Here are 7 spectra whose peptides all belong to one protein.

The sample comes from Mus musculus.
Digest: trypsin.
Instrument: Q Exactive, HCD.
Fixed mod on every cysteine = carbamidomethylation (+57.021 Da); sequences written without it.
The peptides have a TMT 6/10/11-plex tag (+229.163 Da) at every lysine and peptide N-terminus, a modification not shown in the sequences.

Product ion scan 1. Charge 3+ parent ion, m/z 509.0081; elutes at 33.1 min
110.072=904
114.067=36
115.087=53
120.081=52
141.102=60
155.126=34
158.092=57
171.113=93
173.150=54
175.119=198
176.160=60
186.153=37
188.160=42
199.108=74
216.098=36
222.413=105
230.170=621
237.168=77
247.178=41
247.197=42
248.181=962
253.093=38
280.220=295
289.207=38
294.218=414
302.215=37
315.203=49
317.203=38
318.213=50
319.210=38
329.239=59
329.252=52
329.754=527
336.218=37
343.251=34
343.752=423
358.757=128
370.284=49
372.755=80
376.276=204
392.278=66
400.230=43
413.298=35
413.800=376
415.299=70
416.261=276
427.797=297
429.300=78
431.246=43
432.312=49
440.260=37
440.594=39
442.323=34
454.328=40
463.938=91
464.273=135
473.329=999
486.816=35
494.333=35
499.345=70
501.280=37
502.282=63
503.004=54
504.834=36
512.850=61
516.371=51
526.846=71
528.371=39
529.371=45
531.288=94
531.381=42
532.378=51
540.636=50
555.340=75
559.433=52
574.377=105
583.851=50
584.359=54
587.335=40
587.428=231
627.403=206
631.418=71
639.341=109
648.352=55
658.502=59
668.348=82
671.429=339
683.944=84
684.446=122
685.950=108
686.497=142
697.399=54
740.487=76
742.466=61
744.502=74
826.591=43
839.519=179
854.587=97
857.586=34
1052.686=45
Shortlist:
#1 KVPAPTPK [0.99]
Labelled peaks: 376.276 y1, 473.329 y2, 237.168 y2^2, 574.377 y3, 671.429 y4, 336.218 y4^2, 742.466 y5, 839.519 y6, 587.428 b1, 294.218 b1^2, 686.497 b2, 343.752 b2^2, 392.278 b3^2, 854.587 b4, 427.797 b4^2, 1052.686 b6, 526.846 b6^2, 559.433 a1, 658.502 a2, 826.591 a4, 503.004 p-18^3, 230.170 tag ion

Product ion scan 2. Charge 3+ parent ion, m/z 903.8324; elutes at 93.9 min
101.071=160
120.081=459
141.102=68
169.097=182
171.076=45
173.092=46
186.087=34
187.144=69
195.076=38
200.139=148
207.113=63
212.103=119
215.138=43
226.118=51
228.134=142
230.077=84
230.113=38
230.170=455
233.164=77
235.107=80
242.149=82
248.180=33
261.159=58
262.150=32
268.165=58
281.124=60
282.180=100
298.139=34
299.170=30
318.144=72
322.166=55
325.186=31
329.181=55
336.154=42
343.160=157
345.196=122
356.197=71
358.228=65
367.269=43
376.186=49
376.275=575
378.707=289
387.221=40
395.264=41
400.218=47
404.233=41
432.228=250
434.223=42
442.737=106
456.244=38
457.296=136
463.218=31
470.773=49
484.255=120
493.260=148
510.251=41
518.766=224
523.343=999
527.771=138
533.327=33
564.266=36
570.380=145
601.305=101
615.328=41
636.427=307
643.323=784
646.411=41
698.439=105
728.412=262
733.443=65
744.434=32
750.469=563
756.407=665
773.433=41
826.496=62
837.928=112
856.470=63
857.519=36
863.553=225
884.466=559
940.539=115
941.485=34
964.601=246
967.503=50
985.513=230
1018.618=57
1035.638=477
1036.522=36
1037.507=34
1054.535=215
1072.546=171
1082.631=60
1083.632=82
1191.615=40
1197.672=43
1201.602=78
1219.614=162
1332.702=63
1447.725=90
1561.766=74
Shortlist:
#1 DSPNIQTSFLDNIATLNIFK [0.99]
Labelled peaks: 376.275 y1, 523.343 y2, 636.427 y3, 750.469 y4, 863.553 y5, 964.601 y6, 1035.638 y7, 345.196 b1, 432.228 b2, 643.323 b4, 756.407 b5, 884.466 b6, 985.513 b7, 1072.546 b8, 1219.614 b9, 1332.702 b10, 1447.725 b11, 1561.766 b12, 733.443 y4-17, 1018.618 y7-17, 967.503 b7-18, 1054.535 b8-18, 1201.602 b9-18, 404.233 a2, 615.328 a4, 728.412 a5, 856.470 a6, 1191.615 a9, 173.092 internal AT, 187.144 internal TL-28, 200.139 internal NI-28, 207.113 internal SF-28, 212.103 internal PN, 215.138 internal TL, 228.134 internal NI, 230.077 internal DN, 230.113 internal QT, 233.164 internal FL-28, 235.107 internal SF, 242.149 internal IQ, 261.159 internal FL, 299.170 internal NIA, 318.144 internal TSF-18, 325.186 internal PNI, 329.181 internal TLN, 336.154 internal TSF, 343.160 internal LDN, 376.186 internal FLD, 400.218 internal NIAT, 456.244 internal LDNI, 463.218 internal SFLD, 101.071 Imm-Q, 120.081 Imm-F, 230.170 tag ion

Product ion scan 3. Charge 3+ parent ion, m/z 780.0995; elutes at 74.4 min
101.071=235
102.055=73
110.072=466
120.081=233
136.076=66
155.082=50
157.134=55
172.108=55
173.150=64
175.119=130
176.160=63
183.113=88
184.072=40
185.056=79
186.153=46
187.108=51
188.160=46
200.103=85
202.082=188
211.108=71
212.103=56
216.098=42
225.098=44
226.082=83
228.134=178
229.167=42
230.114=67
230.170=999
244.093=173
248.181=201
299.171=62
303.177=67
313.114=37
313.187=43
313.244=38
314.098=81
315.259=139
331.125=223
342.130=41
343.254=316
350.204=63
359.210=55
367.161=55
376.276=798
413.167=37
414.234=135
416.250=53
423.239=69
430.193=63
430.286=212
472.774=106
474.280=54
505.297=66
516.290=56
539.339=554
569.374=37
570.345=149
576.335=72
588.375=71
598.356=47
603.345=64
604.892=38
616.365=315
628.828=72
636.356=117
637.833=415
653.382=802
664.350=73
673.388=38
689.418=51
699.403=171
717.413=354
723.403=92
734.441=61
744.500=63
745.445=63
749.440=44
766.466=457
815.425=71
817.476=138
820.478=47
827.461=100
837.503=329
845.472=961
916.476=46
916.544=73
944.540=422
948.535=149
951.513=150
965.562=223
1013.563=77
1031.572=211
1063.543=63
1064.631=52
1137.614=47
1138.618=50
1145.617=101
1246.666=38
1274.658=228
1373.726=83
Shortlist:
#1 LSWTQVSNEVQALNYK [0.99]
Labelled peaks: 376.276 y1, 539.339 y2, 653.382 y3, 766.466 y4, 837.503 y5, 965.562 y6, 1064.631 y7, 343.254 b1, 430.286 b2, 616.365 b3, 717.413 b4, 845.472 b5, 944.540 b6, 1031.572 b7, 1145.617 b8, 1274.658 b9, 1373.726 b10, 636.356 y3-17, 749.440 y4-17, 820.478 y5-17, 948.535 y6-17, 598.356 b3-18, 699.403 b4-18, 827.461 b5-18, 1013.563 b7-18, 315.259 a1, 588.375 a3, 689.418 a4, 817.476 a5, 916.544 a6, 1246.666 a9, 172.108 internal QA-28, 184.072 internal SN-18, 187.108 internal VS, 200.103 internal QA, 202.082 internal SN, 212.103 internal TQ-18, 216.098 internal NE-28, 226.082 internal NE-18, 228.134 internal QV, 230.114 internal TQ, 244.093 internal NE, 299.171 internal VQA, 313.114 internal SNE-18, 313.187 internal QAL, 331.125 internal SNE, 430.193 internal VSNE, 101.071 Imm-Q, 102.055 Imm-E, 136.076 Imm-Y, 230.170 tag ion

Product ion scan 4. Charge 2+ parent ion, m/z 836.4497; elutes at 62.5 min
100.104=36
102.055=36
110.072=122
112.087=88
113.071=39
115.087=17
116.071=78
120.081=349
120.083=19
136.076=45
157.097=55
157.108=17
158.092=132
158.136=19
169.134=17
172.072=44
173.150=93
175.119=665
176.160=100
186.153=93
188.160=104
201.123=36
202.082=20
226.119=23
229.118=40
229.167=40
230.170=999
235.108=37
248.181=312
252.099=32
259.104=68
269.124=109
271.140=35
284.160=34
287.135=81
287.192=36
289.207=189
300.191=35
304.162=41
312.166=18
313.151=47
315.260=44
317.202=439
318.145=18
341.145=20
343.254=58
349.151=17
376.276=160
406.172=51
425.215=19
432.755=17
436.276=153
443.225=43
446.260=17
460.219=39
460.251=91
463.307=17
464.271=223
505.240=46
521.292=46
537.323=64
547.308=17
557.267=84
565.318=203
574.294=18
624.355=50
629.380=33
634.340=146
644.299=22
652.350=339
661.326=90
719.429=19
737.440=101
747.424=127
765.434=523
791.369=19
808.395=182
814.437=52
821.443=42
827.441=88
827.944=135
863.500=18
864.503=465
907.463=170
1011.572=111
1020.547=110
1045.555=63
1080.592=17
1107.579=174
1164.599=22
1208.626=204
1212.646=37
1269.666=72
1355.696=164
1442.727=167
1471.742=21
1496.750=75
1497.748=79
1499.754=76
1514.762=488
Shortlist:
#1 SFTSLVFSNGVER [0.99]
Labelled peaks: 175.119 y1, 304.162 y2, 460.251 y4, 574.294 y5, 661.326 y6, 808.395 y7, 907.463 y8, 1020.547 y9, 1107.579 y10, 1208.626 y11, 1355.696 y12, 317.202 b1, 464.271 b2, 565.318 b3, 652.350 b4, 765.434 b5, 864.503 b6, 1011.572 b7, 1212.646 b9, 1269.666 b10, 157.108 y1-18, 158.092 y1-17, 287.135 y2-17, 443.225 y4-17, 557.267 y5-17, 644.299 y6-17, 791.369 y7-17, 446.260 b2-18, 547.308 b3-18, 634.340 b4-18, 747.424 b5-18, 1080.592 b8-18, 289.207 a1, 436.276 a2, 537.323 a3, 624.355 a4, 737.440 a5, 827.441 p-18^2, 157.097 internal GV, 172.072 internal NG, 201.123 internal SL, 202.082 internal SN, 229.118 internal VE, 235.108 internal FS, 259.104 internal SNG, 271.140 internal NGV, 300.191 internal SLV, 349.151 internal FSN, 406.172 internal FSNG, 102.055 Imm-E, 112.087 Imm-R-17, 120.081 Imm-F, 230.170 tag ion, 827.944 p-18^2 13C

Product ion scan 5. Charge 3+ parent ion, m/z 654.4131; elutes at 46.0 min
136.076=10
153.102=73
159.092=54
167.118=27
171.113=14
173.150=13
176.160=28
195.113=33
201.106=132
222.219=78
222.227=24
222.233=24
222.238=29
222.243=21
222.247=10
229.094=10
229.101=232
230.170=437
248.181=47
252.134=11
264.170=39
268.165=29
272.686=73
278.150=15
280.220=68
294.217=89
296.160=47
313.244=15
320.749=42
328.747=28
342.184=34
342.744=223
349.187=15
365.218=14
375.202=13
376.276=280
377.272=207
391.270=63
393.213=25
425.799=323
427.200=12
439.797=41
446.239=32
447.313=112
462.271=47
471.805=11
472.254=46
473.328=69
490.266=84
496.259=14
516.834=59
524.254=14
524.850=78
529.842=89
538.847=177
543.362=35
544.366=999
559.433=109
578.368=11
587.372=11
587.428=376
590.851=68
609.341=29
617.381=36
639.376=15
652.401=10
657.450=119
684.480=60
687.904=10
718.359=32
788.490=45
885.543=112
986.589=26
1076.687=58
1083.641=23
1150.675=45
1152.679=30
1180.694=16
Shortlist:
#1 KPPPPTPMIPAK [0.99]
Labelled peaks: 376.276 y1, 447.313 y2, 544.366 y3, 272.686 y3^2, 657.450 y4, 788.490 y5, 885.543 y6, 986.589 y7, 1083.641 y8, 1180.694 y9, 590.851 y9^2, 639.376 y10^2, 687.904 y11^2, 587.428 b1, 294.217 b1^2, 684.480 b2, 342.744 b2^2, 391.270 b3^2, 439.797 b4^2, 1076.687 b6, 538.847 b6^2, 587.372 b7^2, 264.170 y3-17^2, 529.842 b6-18^2, 578.368 b7-18^2, 559.433 a1, 167.118 internal PP-28, 195.113 internal PP, 201.106 internal PM-28, 229.101 internal PM, 278.150 internal PPT-18, 296.160 internal PPT, 342.184 internal PMI, 393.213 internal PPPT, 427.200 internal PTPM, 490.266 internal PPPPT, 524.254 internal PPTPM, 230.170 tag ion

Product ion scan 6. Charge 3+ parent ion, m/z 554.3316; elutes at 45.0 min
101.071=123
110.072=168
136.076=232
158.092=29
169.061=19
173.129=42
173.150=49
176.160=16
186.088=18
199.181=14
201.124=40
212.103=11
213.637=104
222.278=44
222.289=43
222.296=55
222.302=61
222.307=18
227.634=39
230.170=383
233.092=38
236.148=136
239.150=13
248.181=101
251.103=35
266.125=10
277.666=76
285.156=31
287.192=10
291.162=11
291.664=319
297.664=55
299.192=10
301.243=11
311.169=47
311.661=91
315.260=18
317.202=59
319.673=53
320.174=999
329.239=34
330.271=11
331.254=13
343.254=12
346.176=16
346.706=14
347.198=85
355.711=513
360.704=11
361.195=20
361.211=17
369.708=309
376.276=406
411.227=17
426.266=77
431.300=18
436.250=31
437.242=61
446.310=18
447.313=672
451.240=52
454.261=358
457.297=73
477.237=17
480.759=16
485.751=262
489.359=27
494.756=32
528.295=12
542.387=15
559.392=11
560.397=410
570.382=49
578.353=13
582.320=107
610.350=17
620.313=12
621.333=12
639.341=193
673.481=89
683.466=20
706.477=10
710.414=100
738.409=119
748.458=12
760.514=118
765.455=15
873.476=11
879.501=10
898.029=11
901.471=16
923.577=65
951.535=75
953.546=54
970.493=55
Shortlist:
#1 SHQGVYSLLAK [0.99]
Labelled peaks: 376.276 y1, 447.313 y2, 560.397 y3, 673.481 y4, 760.514 y5, 923.577 y6, 317.202 b1, 454.261 b2, 227.634 b2^2, 582.320 b3, 291.664 b3^2, 639.341 b4, 320.174 b4^2, 738.409 b5, 369.708 b5^2, 901.471 b6, 451.240 b6^2, 494.756 b7^2, 542.387 y3-18, 436.250 b2-18, 621.333 b4-18, 311.169 b4-18^2, 311.661 b4-17^2, 360.704 b5-18^2, 361.195 b5-17^2, 970.493 b7-18, 485.751 b7-18^2, 426.266 a2, 710.414 a5, 873.476 a6, 158.092 internal QG-28, 173.129 internal SL-28, 186.088 internal QG, 201.124 internal SL, 233.092 internal YS-18, 251.103 internal YS, 266.125 internal HQ, 285.156 internal QGV, 101.071 Imm-Q, 110.072 Imm-H, 136.076 Imm-Y, 230.170 tag ion

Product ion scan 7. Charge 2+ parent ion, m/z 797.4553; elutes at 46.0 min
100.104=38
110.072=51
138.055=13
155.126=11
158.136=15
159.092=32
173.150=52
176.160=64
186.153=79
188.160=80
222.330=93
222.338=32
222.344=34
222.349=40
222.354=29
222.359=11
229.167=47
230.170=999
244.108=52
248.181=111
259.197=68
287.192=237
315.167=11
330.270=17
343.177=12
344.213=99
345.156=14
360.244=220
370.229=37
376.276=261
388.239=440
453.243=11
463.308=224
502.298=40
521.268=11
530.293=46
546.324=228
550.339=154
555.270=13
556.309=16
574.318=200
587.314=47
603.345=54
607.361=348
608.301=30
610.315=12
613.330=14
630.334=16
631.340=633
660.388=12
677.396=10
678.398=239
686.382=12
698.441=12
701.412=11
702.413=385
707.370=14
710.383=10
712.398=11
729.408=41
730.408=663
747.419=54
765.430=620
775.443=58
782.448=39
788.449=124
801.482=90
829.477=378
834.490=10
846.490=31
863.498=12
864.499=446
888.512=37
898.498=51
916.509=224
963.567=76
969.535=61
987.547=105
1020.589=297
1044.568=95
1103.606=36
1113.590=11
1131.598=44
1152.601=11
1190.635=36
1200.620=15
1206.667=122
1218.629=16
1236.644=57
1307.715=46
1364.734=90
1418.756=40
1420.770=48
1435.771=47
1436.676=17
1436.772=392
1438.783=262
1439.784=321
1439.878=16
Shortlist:
#1 GTWGVVSAGSSK [0.99]
Labelled peaks: 376.276 y1, 463.308 y2, 550.339 y3, 607.361 y4, 678.398 y5, 765.430 y6, 864.499 y7, 963.567 y8, 1020.589 y9, 1206.667 y10, 1307.715 y11, 287.192 b1, 388.239 b2, 574.318 b3, 631.340 b4, 730.408 b5, 829.477 b6, 916.509 b7, 987.547 b8, 1044.568 b9, 1131.598 b10, 1218.629 b11, 660.388 y5-18, 747.419 y6-18, 846.490 y7-18, 370.229 b2-18, 556.309 b3-18, 613.330 b4-18, 712.398 b5-18, 898.498 b7-18, 969.535 b8-18, 1113.590 b10-18, 1200.620 b11-18, 259.197 a1, 360.244 a2, 546.324 a3, 603.345 a4, 702.413 a5, 801.482 a6, 888.512 a7, 1103.606 a10, 1190.635 a11, 788.449 p-18^2, 244.108 internal WG, 315.167 internal VSAG, 343.177 internal WGV, 345.156 internal TWG, 159.092 Imm-W, 230.170 tag ion

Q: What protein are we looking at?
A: Titin (Ttn, A2ASS6).